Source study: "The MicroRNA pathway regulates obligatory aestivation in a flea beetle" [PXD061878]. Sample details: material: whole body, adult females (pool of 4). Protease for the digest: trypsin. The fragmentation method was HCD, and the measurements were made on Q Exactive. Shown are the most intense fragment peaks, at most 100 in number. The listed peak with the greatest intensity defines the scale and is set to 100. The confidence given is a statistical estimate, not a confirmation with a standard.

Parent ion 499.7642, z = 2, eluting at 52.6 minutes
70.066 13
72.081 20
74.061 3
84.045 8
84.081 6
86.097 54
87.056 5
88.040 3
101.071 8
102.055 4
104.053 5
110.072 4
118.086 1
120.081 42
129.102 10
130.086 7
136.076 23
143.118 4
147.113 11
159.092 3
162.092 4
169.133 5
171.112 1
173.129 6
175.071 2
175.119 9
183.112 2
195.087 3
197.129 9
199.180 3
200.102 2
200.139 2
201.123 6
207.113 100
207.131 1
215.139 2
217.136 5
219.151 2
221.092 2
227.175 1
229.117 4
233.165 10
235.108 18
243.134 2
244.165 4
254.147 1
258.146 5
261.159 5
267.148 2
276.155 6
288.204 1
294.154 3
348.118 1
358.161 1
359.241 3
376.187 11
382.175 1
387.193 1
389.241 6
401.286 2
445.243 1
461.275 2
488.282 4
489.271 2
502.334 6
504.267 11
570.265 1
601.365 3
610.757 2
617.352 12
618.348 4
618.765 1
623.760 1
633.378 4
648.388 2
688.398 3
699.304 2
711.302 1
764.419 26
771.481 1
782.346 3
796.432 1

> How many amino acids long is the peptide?
Its length is 8 residues.

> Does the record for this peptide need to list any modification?
Nope.

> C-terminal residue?
K, that is, lysine.

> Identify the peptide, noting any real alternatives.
{"SFFIDIEK": "99%"}

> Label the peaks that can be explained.
84.045: imm(E-H2O), 84.081: imm(K-NH3), 86.097: imm(L/I), 88.040: imm(D), 102.055: imm(E), 120.081: imm(F), 129.102: y1-H2O, 130.086: y1-NH3, 147.113: y1, 201.123: ID-CO internal, 207.113: a2, 215.139: IE-CO internal, 229.117: ID internal, 233.165: FI-CO internal, 235.108: b2, 243.134: IE internal, 258.146: y2-H2O, 261.159: FI internal, 276.155: y2, 358.161: DIE internal, 376.187: FID internal, 382.175: b3, 389.241: y3, 489.271: FIDI internal, 504.267: y4, 617.352: y5, 764.419: y6

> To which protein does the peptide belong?
C-type lectin domain-containing protein (PSYICH_LOCUS6975, A0A9P0CPE6), residues 38 to 45.